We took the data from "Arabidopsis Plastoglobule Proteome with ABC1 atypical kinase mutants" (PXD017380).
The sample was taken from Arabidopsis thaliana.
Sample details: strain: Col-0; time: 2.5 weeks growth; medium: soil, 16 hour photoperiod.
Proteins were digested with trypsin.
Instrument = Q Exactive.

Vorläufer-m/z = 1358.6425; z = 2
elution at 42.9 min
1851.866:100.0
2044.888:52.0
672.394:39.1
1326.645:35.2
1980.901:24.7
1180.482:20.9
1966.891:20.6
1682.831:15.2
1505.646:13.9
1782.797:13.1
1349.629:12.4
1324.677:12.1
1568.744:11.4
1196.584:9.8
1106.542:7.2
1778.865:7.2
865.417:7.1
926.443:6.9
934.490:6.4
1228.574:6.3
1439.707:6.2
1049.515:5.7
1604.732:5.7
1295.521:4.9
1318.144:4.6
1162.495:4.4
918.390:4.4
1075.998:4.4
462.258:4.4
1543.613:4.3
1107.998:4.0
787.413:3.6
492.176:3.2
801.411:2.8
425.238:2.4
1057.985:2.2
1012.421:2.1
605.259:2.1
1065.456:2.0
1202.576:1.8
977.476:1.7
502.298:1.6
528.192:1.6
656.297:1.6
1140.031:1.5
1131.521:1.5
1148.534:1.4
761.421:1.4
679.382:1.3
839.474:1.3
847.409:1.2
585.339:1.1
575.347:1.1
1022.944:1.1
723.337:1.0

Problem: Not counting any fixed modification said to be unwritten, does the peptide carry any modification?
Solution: Yes - oxidation on M6.

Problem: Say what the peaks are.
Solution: y4 = 462.258 | y5 = 575.347 | y6 = 672.394 | y7 = 787.413 | y8 = 934.490 | y9 = 1049.515 | y10 = 1196.584 | y11 = 1324.677 | y12 = 1439.707 | y13 = 1568.744 | y16 = 1851.866 | y16 2+ = 926.443 | y17 = 1966.891 | y19 2+ = 1107.998 | y21 2+ = 1228.574 | b4 = 502.298 | b7 = 865.417 | b10 = 1148.534 | b15 = 1782.797 | b17 = 2044.888 | b17 2+ = 1022.944 | y19-CH4SO 2+ = 1075.998 | b5-H2O = 585.339 | b7-CH4SO = 801.411 | b7-H2O = 847.409 | b10-NH3 = 1131.521 | b17-CH4SO = 1980.901 | p-CH4SO 2+ = 1326.645 | p-H2O 2+ = 1349.629 | int PLDV = 425.238 | int QTM[Oxidation]D = 492.176 | int PADED = 528.192

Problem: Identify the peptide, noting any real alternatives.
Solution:
1) LFIQTM[Oxidation]DPADEDKFDFDPLDVTK - 0.99

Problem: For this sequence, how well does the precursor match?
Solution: +2.9 ppm, based on a calculated m/z of 1358.6386.

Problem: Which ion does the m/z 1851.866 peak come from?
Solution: What appears at m/z 1851.866 is y16, namely the last 16 residues (PADEDKFDFDPLDVTK), charge 1+.

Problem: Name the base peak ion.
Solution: That's y16 at m/z 1851.866, in other words the last 16 residues (PADEDKFDFDPLDVTK), charge 1+.